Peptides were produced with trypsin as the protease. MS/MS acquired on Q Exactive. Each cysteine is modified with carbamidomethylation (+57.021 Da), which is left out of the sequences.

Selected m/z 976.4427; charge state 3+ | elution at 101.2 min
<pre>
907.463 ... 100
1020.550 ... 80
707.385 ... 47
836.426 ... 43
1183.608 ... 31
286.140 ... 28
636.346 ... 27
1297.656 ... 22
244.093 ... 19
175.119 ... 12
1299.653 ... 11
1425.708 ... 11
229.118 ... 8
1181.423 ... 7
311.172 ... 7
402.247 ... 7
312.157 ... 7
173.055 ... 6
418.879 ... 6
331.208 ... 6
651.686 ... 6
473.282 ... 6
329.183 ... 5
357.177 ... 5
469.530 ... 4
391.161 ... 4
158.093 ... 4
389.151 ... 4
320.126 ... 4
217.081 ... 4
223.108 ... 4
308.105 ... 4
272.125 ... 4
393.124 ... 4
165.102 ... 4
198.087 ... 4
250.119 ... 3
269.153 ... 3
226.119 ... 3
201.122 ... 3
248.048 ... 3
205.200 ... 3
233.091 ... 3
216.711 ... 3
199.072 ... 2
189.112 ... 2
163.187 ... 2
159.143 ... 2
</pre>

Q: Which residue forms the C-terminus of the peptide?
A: Arginine [R].

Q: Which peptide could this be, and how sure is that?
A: {"LDGAFCSYSEEDKQNYLAEAYAAGVR": "secure"}

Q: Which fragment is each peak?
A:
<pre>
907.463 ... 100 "y9"
1020.550 ... 80 "y10"
707.385 ... 47 "y7"
836.426 ... 43 "y8"
1183.608 ... 31 "y11"
286.140 ... 28 "b3"
636.346 ... 27 "y6"
1297.656 ... 22 "y12"
244.093 ... 19 "int. DGA"
175.119 ... 12 "y1"
1299.653 ... 11 "?"
1425.708 ... 11 "y13"
229.118 ... 8 "b2"
1181.423 ... 7 "?"
311.172 ... 7 "?"
402.247 ... 7 "y4"
312.157 ... 7 "?"
173.055 ... 6 "int. DG"
418.879 ... 6 "?"
331.208 ... 6 "y3"
651.686 ... 6 "?"
473.282 ... 6 "y5"
329.183 ... 5 "a4"
357.177 ... 5 "b4"
469.530 ... 4 "?"
391.161 ... 4 "int. DGAF"
158.093 ... 4 "y1-NH3"
389.151 ... 4 "?"
320.126 ... 4 "?"
217.081 ... 4 "int. SE"
223.108 ... 4 "?"
308.105 ... 4 "int. FC"
272.125 ... 4 "int. AEA"
393.124 ... 4 "?"
165.102 ... 4 "?"
198.087 ... 4 "?"
250.119 ... 3 "?"
269.153 ... 3 "?"
226.119 ... 3 "?"
201.122 ... 3 "a2"
248.048 ... 3 "?"
205.200 ... 3 "?"
233.091 ... 3 "?"
216.711 ... 3 "?"
199.072 ... 2 "int. SE-H2O"
189.112 ... 2 "?"
163.187 ... 2 "?"
159.143 ... 2 "?"
</pre>